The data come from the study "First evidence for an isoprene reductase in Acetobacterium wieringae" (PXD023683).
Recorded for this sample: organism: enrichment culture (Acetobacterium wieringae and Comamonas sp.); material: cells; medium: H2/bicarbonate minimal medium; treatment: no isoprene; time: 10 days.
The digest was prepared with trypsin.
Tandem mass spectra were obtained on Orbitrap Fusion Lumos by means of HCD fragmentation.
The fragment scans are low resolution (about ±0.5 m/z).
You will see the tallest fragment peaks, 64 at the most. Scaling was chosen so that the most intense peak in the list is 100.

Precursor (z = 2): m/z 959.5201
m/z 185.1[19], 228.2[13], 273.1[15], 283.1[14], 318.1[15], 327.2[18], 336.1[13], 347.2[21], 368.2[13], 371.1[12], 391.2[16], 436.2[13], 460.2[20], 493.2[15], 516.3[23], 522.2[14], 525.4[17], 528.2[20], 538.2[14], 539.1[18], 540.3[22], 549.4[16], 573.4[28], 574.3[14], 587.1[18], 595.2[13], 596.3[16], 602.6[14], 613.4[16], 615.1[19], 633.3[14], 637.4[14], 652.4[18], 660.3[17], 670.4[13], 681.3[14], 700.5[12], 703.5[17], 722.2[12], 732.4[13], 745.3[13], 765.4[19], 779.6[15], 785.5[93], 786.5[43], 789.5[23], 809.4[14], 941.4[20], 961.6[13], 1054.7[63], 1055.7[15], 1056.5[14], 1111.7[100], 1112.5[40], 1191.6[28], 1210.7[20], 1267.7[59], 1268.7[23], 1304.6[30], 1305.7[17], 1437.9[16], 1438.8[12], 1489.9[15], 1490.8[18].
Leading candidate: GIFYGIGVGPGDPDLLTVK, 0.99
Calculated mass: 1917.0248 Da | Error: +0.5 ppm | Cleavages seen: 12 of 18 | Measured neutral mass: 1917.026 Da
Peak assignments:
y11	1111.7
y7	785.5
y10	1054.7
y13	1267.7
y7 iso1	786.5
y11 iso1	1112.5
y5	573.4
y13 iso1	1268.7
b8-H2O	789.5
y3	347.2
y12	1210.7
y4	460.2
y15	1437.9
y10 iso1	1055.7
b3	318.1
b6-H2O	633.3
y5 iso1	574.3
b5	538.2
b10	961.6
y2-H2O	228.2
y15 iso1	1438.8